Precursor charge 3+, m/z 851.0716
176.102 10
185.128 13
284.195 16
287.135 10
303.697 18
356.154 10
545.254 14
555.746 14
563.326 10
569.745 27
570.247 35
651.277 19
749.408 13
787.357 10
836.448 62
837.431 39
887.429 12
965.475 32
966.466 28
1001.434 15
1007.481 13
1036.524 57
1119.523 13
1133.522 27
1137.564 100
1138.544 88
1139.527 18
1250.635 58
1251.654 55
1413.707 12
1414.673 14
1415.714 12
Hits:
  SAQSFEHVDHYLTAESWYRPK [99%]
Formula: C116H163N31O35 | Monoisotopic mass: 2550.1928 Da | Precursor error: +0.1 ppm | Explained intensity: 54% | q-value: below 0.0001 | Protein: Glucosyltransferase-I (gtfB, P08987) | Protein positions: 229-249 | Stretches of unproven order: S1-Q3, S4-D9, Y18-K21
Fragment ions:
mz,ion
287.135,b3
356.154,b4-H2O
563.326,y4
569.745,b10++
570.247,b10++ M+1
651.277,b11++
749.408,y5
836.448,y6
965.475,y7
1001.434,b9
1007.481,y16-NH3++
1036.524,y8
1137.564,y9
1250.635,y10
1413.707,y11

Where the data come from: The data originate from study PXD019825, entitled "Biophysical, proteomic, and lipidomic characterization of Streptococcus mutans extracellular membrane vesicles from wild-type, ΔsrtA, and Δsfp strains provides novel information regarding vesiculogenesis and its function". Sample source (organism): Streptococcus mutans serotype C. The protein sample was treated with trypsin for digestion. Spectrometer: Q Exactive HF.